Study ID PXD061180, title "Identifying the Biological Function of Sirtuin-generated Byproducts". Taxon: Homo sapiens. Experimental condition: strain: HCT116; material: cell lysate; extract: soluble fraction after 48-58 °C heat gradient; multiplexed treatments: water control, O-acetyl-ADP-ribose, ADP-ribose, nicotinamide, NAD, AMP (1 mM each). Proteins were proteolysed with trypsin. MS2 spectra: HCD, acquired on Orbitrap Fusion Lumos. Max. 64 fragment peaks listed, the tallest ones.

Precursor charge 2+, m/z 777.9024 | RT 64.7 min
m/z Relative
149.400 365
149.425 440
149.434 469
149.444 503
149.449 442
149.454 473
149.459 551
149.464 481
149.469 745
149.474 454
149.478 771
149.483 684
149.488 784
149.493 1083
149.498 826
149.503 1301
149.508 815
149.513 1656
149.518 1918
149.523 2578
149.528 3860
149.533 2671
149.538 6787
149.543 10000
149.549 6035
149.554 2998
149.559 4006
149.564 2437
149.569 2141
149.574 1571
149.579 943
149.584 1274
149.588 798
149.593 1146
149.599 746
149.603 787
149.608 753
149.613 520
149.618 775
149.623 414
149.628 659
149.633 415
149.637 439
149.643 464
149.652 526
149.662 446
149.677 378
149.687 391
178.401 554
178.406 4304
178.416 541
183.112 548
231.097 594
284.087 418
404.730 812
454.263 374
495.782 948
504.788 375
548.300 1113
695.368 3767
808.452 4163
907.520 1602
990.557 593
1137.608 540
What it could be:
  (tmtpro)-GADFLVTEVENG - moderate
Observed mass: 1553.790 Da
Identified fragments:
b3: 548.30
b4: 695.37
b5: 808.45
b6: 907.52
b7-H2O: 990.56
b8: 1137.61